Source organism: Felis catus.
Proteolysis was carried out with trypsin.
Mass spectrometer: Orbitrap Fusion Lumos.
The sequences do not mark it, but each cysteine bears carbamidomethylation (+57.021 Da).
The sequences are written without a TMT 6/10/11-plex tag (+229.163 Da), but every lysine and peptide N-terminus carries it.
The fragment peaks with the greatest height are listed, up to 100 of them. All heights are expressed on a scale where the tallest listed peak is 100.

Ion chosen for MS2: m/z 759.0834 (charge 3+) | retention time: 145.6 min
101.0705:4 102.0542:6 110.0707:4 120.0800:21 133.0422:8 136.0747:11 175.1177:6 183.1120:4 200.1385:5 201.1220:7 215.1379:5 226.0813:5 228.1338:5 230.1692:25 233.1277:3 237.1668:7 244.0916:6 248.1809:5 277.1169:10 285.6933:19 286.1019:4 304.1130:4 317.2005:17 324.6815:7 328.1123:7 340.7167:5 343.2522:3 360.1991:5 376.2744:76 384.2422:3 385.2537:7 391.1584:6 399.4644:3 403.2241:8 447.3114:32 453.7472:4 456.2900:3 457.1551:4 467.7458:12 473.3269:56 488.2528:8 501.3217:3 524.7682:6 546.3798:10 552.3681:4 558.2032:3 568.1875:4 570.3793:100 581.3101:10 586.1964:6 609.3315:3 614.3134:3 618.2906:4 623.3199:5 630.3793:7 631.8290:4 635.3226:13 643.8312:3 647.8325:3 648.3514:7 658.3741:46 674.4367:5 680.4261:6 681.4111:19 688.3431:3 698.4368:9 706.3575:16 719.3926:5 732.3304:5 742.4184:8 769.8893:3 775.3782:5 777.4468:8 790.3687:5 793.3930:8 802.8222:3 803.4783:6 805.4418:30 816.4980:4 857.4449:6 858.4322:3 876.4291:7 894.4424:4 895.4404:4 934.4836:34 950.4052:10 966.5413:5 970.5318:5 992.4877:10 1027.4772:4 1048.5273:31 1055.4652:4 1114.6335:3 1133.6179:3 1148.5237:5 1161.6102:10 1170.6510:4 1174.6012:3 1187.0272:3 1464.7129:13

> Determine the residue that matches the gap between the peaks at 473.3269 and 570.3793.
The two peaks differ by 97.0524; this matches proline (P), residue mass 97.0528.

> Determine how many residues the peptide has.
Peptide length = 16 residues.

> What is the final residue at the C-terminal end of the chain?
The residue is lysine (K).

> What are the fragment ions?
376.2744: y1, 473.3269: y2, 237.1668: y2 2+, 570.3793: y3, 285.6933: y3 2+, 698.4368: y4, 1114.6335: y8, 317.2005: b1, 658.3741: b4, 805.4418: b5, 934.4836: b6, 1048.5273: b7, 1161.6102: b8, 1464.7129: b11, 552.3681: y3-H2O, 680.4261: y4-H2O, 681.4111: y4-NH3, 630.3793: a4, 777.4468: a5, 1133.6179: a8, 200.1385: internal NL-CO, 215.1379: internal LT, 226.0813: internal EN-H2O, 228.1338: internal NL, 244.0916: internal EN, 277.1169: internal FE, 286.1019: internal TSD-H2O, 304.1130: internal TSD, 391.1584: internal FEN, 618.2906: internal PPFFE, 732.3304: internal PPFFEN, 101.0705: imm Q, 102.0542: imm E, 120.0800: imm F, 230.1692: tag ion

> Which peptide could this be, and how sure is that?
SPPFFENLTSDIQPPK (0.99)

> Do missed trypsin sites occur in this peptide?
No, none.

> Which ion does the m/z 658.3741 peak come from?
Ion: b4. m/z: 658.3741. Corresponds to the first 4 residues (SPPF), charge 1+.

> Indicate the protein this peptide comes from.
Iron-responsive element-binding protein 1 (ACO1, A0ABI7X6T6), residues 678 to 693.